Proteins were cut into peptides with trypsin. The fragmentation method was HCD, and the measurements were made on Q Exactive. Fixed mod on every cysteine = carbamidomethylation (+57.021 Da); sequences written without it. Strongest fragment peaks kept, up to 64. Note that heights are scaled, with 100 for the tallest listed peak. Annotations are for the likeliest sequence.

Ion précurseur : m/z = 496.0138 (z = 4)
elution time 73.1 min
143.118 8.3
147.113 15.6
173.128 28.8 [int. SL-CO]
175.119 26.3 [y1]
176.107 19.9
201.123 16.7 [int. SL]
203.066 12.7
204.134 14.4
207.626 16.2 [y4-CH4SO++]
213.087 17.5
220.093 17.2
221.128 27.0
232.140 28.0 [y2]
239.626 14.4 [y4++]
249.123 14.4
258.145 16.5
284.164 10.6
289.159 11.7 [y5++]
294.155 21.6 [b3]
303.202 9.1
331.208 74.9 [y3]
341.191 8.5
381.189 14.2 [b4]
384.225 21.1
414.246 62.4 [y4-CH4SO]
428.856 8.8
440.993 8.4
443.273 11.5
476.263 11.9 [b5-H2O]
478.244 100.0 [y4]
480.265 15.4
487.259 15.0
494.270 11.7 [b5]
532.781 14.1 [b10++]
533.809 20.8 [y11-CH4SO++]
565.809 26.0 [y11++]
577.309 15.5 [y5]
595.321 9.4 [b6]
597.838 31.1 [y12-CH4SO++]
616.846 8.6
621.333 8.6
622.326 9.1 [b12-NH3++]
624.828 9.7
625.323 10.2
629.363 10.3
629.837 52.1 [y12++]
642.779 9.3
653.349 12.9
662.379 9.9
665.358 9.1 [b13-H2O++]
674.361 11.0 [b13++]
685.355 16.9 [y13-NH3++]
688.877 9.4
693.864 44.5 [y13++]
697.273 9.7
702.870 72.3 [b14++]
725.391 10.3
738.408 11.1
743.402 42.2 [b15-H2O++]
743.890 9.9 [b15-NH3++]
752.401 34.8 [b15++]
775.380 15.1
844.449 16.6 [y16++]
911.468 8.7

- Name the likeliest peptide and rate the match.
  {"VGHSLTQQGRPVSGVM[Oxidation]VGR": "99%"}

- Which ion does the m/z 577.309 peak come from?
  The ion y5 accounts for m/z 577.309: the last 5 residues (VMVGR), charge 1+.

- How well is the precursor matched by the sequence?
  The calculated m/z comes out at 496.0154, for an error of -3.1 ppm.